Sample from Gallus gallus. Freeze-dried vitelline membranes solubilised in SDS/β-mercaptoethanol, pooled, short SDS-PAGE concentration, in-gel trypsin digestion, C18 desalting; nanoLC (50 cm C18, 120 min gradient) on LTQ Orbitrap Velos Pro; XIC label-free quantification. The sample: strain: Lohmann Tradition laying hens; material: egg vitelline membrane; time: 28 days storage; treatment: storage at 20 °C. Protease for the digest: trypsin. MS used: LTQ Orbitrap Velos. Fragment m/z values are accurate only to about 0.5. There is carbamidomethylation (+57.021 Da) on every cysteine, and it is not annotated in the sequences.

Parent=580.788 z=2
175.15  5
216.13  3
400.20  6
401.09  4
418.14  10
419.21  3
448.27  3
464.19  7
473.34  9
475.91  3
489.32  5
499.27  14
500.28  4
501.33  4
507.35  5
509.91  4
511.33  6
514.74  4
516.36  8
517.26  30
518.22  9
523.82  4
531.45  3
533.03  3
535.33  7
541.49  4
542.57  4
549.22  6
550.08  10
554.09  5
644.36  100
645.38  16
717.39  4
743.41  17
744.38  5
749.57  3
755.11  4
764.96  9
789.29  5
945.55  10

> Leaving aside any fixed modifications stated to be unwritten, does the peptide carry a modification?
Yes; oxidation on W3.

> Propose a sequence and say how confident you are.
NTW(ox)VPVEGSR
ID confidence: 90%

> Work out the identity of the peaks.
644.36: y6, 517.26: b4, 743.41: y7, 645.38: y6 iso1, 499.27: b4-H2O, 418.14: b3, 945.55: y8, 518.22: b4 iso1, 473.34: y8(2+), 400.20: b3-H2O, 489.32: a4, 744.38: y7 iso1, 175.15: y1, 523.82: y9(2+), 448.27: y4, 216.13: b2, 419.21: b3 iso1

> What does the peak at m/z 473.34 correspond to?
The peak at m/z 473.34 is the ion y8(2+), which here means the last 8 residues (WVPVEGSR), charge 2+.

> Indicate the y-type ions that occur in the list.
y1, y4, y6, y7, y8 and y9.

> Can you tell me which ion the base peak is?
mz=644.36; ion=y6; description=the last 6 residues (PVEGSR), charge 1+

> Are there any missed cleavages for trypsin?
There are none.